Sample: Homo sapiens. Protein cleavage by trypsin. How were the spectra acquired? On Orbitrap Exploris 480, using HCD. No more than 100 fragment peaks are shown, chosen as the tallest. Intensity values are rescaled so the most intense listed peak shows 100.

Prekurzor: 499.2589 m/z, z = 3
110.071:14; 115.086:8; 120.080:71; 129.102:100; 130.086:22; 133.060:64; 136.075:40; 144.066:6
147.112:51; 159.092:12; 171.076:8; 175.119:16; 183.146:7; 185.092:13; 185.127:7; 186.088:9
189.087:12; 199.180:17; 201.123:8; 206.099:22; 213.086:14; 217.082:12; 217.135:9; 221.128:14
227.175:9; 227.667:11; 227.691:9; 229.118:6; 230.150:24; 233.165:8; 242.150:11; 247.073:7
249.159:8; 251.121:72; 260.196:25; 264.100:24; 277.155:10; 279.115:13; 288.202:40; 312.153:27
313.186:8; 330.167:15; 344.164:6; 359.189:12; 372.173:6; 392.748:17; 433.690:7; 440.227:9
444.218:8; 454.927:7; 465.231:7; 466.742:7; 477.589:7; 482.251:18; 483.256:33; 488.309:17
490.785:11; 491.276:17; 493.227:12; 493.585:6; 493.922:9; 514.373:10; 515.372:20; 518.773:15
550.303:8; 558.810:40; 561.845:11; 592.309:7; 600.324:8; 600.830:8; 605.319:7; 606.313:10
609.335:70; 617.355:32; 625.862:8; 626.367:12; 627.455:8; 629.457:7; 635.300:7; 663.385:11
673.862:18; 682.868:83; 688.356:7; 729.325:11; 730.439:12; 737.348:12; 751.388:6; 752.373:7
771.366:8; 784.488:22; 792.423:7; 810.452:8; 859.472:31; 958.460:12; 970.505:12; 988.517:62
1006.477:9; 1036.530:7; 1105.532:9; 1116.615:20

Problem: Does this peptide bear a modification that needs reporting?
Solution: No, nothing to report.

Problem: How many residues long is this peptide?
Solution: Number of residues: 12.

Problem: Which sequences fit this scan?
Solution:
  MFTKEELEEVIK (confident)

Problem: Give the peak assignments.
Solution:
| m/z | ion |
|---|---|
| 147.112 | y1 |
| 260.196 | y2 |
| 488.309 | y4 |
| 617.355 | y5 |
| 730.439 | y6 |
| 859.472 | y7 |
| 988.517 | y8 |
| 1116.615 | y9 |
| 558.810 | y9²⁺ |
| 609.335 | y10²⁺ |
| 682.868 | y11²⁺ |
| 279.115 | b2 |
| 129.102 | y1-H2O |
| 130.086 | y1-NH3 |
| 600.324 | y5-NH3 |
| 970.505 | y8-H2O |
| 550.303 | y9-NH3²⁺ |
| 600.830 | y10-NH3²⁺ |
| 673.862 | y11-H2O²⁺ |
| 251.121 | a2 |
| 493.585 | precursor-NH3³⁺ |
| 359.189 | int TKE |
| 372.173 | int EEL |
| 120.080 | imm(F) |
| 493.922 | precursor-NH3³⁺+i |

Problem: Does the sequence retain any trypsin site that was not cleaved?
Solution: Count: 1. Location: after K4.

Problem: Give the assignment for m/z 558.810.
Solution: The ion y9²⁺ gives the peak at m/z 558.810; it corresponds to the last 9 residues (KEELEEVIK), charge 2+.

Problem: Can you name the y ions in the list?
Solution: y1, y2, y4, y5, y6, y7, y8, y9, y10 and y11.

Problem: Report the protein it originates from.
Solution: Proteasome subunit alpha type-5 (PSMA5, P28066), residues 228 to 239.